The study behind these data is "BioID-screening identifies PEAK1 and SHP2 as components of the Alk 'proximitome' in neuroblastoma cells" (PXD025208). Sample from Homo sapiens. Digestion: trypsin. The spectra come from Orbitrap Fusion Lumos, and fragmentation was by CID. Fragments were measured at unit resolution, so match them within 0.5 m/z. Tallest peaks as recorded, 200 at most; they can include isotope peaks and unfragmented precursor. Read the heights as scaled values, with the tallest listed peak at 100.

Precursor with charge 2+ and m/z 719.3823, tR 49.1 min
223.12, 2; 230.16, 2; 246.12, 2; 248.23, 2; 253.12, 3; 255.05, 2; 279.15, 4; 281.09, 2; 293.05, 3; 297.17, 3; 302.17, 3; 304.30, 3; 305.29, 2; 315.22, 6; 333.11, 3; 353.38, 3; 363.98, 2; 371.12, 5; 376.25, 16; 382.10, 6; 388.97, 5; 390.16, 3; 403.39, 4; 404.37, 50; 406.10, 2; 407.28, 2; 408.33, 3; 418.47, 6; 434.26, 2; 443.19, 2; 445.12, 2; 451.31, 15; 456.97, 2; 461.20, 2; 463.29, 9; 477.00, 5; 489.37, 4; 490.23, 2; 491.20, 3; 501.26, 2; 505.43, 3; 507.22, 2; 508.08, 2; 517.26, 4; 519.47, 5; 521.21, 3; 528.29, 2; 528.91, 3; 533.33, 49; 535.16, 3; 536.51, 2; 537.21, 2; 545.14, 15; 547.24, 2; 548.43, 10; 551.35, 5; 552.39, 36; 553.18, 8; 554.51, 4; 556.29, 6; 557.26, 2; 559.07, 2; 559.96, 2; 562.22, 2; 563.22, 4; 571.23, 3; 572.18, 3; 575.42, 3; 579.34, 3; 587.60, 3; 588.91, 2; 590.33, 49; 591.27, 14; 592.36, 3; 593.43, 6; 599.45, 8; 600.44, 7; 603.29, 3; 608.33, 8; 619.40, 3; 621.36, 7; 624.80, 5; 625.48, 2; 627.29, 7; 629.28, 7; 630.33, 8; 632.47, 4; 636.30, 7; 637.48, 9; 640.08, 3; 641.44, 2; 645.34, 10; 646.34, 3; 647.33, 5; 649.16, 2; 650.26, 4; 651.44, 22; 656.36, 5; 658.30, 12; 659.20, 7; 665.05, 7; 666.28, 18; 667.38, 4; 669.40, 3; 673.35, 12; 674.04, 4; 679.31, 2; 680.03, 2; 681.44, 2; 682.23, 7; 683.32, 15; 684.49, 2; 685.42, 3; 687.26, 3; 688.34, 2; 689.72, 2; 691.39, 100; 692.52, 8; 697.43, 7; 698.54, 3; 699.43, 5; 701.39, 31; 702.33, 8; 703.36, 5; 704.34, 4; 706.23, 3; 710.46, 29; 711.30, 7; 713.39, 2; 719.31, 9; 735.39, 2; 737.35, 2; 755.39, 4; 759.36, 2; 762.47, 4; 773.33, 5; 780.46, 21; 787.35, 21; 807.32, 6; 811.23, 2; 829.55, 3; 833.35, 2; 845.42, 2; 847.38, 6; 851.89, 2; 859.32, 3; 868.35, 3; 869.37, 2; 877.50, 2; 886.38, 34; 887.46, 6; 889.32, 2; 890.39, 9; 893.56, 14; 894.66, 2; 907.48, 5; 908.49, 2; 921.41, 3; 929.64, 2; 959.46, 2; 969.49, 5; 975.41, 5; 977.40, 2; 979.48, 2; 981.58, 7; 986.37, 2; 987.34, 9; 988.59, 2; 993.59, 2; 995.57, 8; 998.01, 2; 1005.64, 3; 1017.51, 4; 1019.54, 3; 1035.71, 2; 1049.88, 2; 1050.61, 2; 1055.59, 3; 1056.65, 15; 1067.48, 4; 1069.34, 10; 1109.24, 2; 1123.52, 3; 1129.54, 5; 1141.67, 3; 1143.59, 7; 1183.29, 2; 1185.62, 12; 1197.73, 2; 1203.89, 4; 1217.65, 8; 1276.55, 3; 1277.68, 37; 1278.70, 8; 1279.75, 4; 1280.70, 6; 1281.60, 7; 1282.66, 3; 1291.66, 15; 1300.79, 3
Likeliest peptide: HDEYLEVTK(+304.21)
Confidence: 0.99
Elemental formula: C58[13C]7H101N13[15N]2O21
Precursor error: +2.0 ppm
Intensity explained: 23%
Bonds covered: 8 of 8
Peak labels:
253.12,b(2)
382.10,b(3)
434.26,y(1)-NH3
451.31,y(1)
545.14,b(4)
552.39,y(2)
630.33,a(5)
651.44,y(3)
658.30,b(5)
659.20,b(5) isotope
710.46,prec-H2O++
762.47,y(4)-H2O
780.46,y(4)
787.35,b(6)
868.35,b(7)-H2O
869.37,b(7)-H2O isotope
886.38,b(7)
887.46,b(7) isotope
893.56,y(5)
894.66,y(5) isotope
987.34,b(8)
1056.65,y(6)
1185.62,y(7)
1300.79,y(8)